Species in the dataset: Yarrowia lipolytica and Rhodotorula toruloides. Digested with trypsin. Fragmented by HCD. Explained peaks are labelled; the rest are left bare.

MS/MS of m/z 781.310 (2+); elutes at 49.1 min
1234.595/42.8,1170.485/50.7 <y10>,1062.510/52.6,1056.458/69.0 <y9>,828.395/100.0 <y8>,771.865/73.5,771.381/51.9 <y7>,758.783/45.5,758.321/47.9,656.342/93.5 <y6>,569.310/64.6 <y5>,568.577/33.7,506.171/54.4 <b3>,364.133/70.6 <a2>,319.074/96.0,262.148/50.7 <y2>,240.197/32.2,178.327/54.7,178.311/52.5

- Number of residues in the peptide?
  It has 12 residues.

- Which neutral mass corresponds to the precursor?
  From (m/z − 1.00728) × 2 we get 1560.605 Da.

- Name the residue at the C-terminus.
  Arginine, symbol R.

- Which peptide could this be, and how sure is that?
  C(+125.05)YNC(+125.05)GDSGHISR - 99%

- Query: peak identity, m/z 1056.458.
  The peak at m/z 1056.458 is assigned to y9, which represents the last 9 residues (CGDSGHISR), charge 1+.

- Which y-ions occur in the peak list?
  y2, y5, y6, y7, y8, y9 and y10.

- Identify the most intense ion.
  m/z 828.395: y8, the last 8 residues (GDSGHISR), charge 1+.